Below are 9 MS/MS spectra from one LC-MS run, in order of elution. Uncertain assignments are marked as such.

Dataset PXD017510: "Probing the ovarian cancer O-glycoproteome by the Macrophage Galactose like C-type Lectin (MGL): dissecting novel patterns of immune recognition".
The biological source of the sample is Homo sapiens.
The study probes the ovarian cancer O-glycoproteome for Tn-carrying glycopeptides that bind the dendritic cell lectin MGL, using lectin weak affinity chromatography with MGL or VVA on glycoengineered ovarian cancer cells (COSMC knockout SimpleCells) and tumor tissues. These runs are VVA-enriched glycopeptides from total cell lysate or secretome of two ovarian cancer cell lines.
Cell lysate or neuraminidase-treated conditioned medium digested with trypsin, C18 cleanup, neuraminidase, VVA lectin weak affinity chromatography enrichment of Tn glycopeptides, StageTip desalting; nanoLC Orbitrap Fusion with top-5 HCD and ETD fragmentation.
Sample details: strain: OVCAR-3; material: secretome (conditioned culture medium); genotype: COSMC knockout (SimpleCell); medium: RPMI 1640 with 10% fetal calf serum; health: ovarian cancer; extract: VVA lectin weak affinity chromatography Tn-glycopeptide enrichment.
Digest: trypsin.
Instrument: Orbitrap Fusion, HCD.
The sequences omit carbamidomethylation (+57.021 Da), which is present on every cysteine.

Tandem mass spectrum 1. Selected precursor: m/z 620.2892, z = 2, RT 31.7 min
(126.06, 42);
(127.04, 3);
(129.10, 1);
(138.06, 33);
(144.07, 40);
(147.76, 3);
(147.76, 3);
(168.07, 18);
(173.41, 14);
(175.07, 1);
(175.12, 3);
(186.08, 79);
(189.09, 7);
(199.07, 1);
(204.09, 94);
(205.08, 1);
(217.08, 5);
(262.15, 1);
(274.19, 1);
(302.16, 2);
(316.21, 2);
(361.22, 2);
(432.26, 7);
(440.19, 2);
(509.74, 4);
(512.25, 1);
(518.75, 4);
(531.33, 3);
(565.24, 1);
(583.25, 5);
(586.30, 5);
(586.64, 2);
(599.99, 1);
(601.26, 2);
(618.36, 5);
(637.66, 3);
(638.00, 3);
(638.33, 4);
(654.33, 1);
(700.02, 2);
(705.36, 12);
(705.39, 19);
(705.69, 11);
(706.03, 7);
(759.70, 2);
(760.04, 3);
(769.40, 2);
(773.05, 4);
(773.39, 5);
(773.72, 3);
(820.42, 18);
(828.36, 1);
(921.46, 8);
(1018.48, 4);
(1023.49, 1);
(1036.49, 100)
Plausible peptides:
#1 DTDSSVASVR and O-linked sugar of composition HexNAc1 (+203.079 Da), position not fixed by the fragments (90%)
Identified fragments: 138.06 (ox HexNAc fragment), 144.07 (ox HexNAc fragment), 168.07 (ox HexNAc-2H2O), 175.07 (internal-SS), 175.12 (y1), 186.08 (ox HexNAc-H2O), 189.09 (a2), 199.07 (b2-18), 204.09 (ox HexNAc), 217.08 (b2), 274.19 (y2), 361.22 (y3), 432.26 (y4), 518.75 (Y0^2), 531.33 (y5), 618.36 (y6), 705.39 (y7), 820.42 (y8), 921.46 (y9), 1036.49 (Y0)

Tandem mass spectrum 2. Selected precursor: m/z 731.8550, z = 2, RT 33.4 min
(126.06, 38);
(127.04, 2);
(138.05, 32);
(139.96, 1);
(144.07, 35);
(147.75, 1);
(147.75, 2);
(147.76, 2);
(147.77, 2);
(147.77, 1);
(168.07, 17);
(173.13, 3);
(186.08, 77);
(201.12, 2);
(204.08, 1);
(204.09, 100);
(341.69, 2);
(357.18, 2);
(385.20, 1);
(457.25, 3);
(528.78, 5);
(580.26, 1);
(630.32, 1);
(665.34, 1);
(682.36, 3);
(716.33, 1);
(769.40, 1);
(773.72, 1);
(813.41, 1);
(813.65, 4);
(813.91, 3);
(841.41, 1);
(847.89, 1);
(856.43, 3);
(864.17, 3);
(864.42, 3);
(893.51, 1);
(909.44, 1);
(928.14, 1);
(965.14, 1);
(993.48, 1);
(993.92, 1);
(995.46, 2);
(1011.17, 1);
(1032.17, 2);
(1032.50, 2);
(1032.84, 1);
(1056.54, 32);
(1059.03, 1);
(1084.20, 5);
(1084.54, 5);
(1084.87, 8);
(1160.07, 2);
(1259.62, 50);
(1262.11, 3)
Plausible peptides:
#1 SISSPQPGQR, carrying O-linked sugar of composition HexNAc2 (+406.159 Da) at an undetermined site (90%)
Identified fragments: 138.05 (ox HexNAc fragment), 144.07 (ox HexNAc fragment), 168.07 (ox HexNAc-2H2O), 173.13 (a2), 186.08 (ox HexNAc-H2O), 201.12 (b2), 204.09 (ox HexNAc), 341.69 (y6^2), 357.18 (b4-18), 385.20 (y7^2), 457.25 (y4), 528.78 (Y0^2), 630.32 (Y1^2), 665.34 (y6-17), 682.36 (y6), 769.40 (y7), 856.43 (y8), 864.42 (b9-18), 1056.54 (Y0), 1259.62 (Y1)

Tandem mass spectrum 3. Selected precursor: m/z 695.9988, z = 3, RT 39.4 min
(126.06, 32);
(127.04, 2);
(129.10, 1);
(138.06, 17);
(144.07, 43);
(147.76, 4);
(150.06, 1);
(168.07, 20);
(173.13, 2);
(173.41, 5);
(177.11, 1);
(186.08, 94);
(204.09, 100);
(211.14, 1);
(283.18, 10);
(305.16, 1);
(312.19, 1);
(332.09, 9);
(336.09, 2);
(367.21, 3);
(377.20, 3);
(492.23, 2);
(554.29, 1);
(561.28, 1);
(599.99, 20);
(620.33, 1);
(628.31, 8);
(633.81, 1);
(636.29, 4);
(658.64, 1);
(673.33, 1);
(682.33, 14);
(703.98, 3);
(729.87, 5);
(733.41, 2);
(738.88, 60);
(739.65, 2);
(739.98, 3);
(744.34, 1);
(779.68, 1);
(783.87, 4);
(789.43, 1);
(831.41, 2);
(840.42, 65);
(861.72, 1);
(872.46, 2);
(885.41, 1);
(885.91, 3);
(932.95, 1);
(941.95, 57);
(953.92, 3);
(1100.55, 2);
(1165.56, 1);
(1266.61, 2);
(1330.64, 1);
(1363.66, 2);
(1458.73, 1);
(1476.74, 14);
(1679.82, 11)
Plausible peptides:
#1 IPTTSEDIKDTEK and O-linked sugar of composition HexNAc3 (+609.238 Da), position not fixed by the fragments (90%)
Identified fragments: 129.10 (y1-18), 138.06 (ox HexNAc fragment), 144.07 (ox HexNAc fragment), 168.07 (ox HexNAc-2H2O), 186.08 (ox HexNAc-H2O), 204.09 (ox HexNAc), 211.14 (b2), 312.19 (b3), 367.21 (y6^2), 377.20 (y3), 492.23 (y4), 620.33 (y5), 633.81 (y11^2), 673.33 (y12-18^2), 682.33 (y12^2), 733.41 (y6), 738.88 (Y0^2), 744.34 (b7), 831.41 (y7-17), 840.42 (Y1^2), 1100.55 (b10), 1165.56 (y10), 1266.61 (y11), 1330.64 (b12), 1363.66 (y12), 1476.74 (Y0), 1679.82 (Y1)

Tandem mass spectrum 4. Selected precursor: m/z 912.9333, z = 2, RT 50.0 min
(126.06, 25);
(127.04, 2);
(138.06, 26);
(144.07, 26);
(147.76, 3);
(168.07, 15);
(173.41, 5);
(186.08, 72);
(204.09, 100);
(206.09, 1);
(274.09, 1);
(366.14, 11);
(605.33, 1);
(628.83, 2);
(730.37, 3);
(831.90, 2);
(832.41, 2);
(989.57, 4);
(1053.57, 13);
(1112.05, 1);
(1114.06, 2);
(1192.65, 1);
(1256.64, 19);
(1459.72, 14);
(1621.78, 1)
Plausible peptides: unidentified

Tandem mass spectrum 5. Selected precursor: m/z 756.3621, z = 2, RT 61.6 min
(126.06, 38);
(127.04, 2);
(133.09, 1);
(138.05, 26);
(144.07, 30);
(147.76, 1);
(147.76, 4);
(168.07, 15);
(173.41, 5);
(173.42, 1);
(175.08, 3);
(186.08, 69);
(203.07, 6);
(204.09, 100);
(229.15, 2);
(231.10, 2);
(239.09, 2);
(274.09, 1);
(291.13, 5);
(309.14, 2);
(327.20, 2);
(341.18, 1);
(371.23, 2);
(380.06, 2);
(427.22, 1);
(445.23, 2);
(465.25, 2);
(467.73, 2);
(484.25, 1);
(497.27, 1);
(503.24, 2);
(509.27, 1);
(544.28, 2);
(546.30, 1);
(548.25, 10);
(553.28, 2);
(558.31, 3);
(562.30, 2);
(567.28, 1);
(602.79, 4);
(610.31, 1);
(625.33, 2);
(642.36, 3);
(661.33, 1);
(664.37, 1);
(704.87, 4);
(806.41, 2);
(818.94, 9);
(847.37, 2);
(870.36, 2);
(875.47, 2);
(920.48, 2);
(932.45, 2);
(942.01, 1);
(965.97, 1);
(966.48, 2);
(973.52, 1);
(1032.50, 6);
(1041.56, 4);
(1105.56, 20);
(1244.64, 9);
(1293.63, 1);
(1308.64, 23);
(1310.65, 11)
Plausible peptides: unknown

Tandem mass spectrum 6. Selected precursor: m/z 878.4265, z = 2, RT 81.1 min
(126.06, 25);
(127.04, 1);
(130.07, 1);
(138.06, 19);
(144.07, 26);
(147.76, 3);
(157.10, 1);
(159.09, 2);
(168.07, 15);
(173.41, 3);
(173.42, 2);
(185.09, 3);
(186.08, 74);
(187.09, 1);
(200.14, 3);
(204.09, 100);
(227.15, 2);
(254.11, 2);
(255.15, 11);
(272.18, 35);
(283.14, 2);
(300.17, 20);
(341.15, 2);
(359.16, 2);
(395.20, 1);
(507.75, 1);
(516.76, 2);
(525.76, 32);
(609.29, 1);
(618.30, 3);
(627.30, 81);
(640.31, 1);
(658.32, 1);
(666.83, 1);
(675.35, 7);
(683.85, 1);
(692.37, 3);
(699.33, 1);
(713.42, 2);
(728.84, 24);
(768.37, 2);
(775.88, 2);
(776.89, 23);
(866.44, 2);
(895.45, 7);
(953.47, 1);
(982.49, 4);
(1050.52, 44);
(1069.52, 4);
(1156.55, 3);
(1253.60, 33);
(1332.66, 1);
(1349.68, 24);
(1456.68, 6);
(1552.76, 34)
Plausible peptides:
#1 WLPSSSPVTGYR + O-linked sugar of composition HexNAc2 (+406.159 Da) (site open) (90%)
Identified fragments: 138.06 (ox HexNAc fragment), 144.07 (ox HexNAc fragment), 157.10 (internal-PS-28), 159.09 (imm. W), 168.07 (ox HexNAc-2H2O), 185.09 (internal-PS), 186.08 (ox HexNAc-H2O), 204.09 (ox HexNAc), 272.18 (a2), 300.17 (b2), 359.16 (internal-PSSS), 395.20 (y3), 516.76 (y10-18^2), 525.76 (y10^2), 640.31 (b6-18), 658.32 (b6), 675.35 (y6-17), 692.37 (y6), 776.89 (Y1^2), 866.44 (y8), 953.47 (y9), 1050.52 (y10), 1349.68 (Y0), 1552.76 (Y1)

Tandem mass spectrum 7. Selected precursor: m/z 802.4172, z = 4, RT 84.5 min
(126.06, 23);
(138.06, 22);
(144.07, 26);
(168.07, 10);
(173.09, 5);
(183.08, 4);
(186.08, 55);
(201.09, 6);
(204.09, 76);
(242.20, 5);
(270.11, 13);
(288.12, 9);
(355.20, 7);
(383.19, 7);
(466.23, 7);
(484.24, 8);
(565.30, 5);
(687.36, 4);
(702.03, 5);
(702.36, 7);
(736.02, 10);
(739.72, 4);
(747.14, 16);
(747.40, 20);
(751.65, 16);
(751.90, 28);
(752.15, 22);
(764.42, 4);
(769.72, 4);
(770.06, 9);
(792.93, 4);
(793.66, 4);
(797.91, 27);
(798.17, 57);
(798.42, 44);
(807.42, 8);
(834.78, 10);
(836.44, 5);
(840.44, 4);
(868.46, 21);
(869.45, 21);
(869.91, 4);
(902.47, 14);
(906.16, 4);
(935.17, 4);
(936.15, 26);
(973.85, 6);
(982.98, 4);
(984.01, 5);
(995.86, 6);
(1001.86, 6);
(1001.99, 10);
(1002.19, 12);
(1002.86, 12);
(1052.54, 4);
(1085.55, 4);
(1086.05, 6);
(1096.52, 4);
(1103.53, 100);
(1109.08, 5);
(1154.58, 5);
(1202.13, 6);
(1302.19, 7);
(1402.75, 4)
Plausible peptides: no peptide assigned

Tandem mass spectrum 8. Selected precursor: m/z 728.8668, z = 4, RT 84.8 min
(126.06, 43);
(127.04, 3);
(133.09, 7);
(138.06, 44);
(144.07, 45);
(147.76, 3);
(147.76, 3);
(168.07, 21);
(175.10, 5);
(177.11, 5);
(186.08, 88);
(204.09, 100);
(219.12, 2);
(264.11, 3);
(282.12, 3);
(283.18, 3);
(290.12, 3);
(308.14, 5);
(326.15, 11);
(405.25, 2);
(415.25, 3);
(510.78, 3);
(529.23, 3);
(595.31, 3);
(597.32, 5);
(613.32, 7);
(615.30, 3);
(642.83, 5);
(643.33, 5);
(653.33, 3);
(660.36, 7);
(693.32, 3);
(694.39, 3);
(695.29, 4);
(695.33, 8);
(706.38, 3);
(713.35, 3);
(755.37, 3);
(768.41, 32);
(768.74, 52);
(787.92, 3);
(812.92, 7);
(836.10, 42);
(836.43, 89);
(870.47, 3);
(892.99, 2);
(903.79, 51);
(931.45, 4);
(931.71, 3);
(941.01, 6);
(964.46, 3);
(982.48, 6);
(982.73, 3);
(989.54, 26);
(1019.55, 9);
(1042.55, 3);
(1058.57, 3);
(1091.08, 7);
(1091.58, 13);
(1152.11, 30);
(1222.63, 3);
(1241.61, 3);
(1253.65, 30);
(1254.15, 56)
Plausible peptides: no reliable match

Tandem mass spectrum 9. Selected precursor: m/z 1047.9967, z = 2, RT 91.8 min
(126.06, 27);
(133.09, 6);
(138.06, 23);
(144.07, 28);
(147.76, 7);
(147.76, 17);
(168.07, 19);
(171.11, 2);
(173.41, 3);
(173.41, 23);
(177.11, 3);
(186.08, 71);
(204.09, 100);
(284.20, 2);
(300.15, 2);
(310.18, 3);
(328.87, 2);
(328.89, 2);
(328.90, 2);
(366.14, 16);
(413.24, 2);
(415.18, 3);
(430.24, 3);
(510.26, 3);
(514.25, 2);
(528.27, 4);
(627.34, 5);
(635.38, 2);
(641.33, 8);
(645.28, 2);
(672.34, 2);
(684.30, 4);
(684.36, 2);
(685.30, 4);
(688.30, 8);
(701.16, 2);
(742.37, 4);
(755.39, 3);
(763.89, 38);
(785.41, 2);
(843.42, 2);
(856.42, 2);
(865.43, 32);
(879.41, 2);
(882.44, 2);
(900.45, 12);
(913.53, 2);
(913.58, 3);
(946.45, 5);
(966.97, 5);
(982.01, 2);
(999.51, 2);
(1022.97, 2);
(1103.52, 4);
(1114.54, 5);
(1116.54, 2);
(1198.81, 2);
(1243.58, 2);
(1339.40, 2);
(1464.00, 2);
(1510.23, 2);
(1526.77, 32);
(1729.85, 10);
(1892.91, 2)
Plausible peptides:
#1 LGLEDVGTTPFSYK + O-linked sugar of composition HexNAc2Hex1 (+568.212 Da) (site open) (90%)
Identified fragments: 138.06 (ox HexNAc fragment), 144.07 (ox HexNAc fragment), 168.07 (ox HexNAc-2H2O), 171.11 (b2), 186.08 (ox HexNAc-H2O), 204.09 (ox HexNAc), 284.20 (b3), 300.15 (internal-GLE), 310.18 (y2), 366.14 (ox HexHexNAc), 413.24 (b4), 415.18 (internal-GLED), 510.26 (b5-18), 528.27 (b5), 627.34 (b6), 641.33 (y5), 684.36 (b7), 742.37 (y6), 763.89 (Y0^2), 785.41 (b8), 843.42 (y7), 865.43 (Y1^2), 882.44 (y8-18), 900.45 (y8), 999.51 (y9), 1114.54 (y10), 1243.58 (y11), 1526.77 (Y0), 1729.85 (Y1)